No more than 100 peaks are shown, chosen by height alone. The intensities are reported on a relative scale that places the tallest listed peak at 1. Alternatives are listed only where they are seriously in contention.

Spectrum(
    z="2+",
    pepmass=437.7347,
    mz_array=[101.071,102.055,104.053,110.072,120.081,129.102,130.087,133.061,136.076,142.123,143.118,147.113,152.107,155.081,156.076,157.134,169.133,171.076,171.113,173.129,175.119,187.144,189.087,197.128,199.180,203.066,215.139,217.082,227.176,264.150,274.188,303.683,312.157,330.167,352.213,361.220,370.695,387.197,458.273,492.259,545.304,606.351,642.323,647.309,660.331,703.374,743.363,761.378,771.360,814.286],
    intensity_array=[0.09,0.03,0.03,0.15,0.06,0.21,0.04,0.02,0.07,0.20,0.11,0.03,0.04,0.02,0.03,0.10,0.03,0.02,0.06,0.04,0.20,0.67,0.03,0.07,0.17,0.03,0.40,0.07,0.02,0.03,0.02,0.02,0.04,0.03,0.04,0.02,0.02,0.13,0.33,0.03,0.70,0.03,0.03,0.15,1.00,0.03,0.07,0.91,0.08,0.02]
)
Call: ITDSPSVR (prob. 99%)
Mods: none; Formula: C36H63N11O14; Intensity explained: 69%
Marked peaks: 660.331 y6, 761.378 y7, 545.304 y5, 187.144 a2, 215.139 b2, 458.273 y4, 175.119 y1, 197.128 b2-H2O, 217.082 int. TD, 743.363 y7-H2O, 312.157 b3-H2O, 189.087 int. TD-CO, 203.066 int. DS, 264.150 y5-H2O++, 330.167 b3, 642.323 y6-H2O, 274.188 y2, 361.220 y3

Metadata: The material is from Mus musculus. The sample: material: brain. Proteins were digested with trypsin. The mass spectrometer used for acquisition was Q Exactive.